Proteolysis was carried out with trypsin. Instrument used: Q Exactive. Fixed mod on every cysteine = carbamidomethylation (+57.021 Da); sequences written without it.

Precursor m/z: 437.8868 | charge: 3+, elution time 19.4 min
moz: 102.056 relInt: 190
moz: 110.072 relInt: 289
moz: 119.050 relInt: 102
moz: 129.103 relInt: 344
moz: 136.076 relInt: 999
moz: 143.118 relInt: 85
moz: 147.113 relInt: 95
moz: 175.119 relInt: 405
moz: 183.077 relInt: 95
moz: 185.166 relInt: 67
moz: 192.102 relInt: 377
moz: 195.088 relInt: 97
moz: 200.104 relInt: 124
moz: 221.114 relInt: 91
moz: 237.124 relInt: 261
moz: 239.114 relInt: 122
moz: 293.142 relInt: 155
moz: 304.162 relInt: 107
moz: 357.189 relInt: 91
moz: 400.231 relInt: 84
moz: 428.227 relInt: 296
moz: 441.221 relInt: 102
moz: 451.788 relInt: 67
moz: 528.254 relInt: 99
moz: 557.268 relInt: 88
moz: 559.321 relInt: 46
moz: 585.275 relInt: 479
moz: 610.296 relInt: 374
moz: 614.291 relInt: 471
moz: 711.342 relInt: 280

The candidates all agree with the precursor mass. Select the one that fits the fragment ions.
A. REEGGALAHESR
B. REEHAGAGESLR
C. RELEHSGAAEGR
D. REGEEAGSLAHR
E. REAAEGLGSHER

It is E, REAAEGLGSHER.

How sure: 99%
Fragment assignments:
  585.275 y5
  614.291 b6
  175.119 y1
  428.227 b4
  110.072 imm(H)
  102.056 imm(E)
  293.142 y5(2+)
  304.162 y2
  441.221 y3
  528.254 y4
  357.189 b3
  221.114 y3(2+)
  557.268 b5
  400.231 a4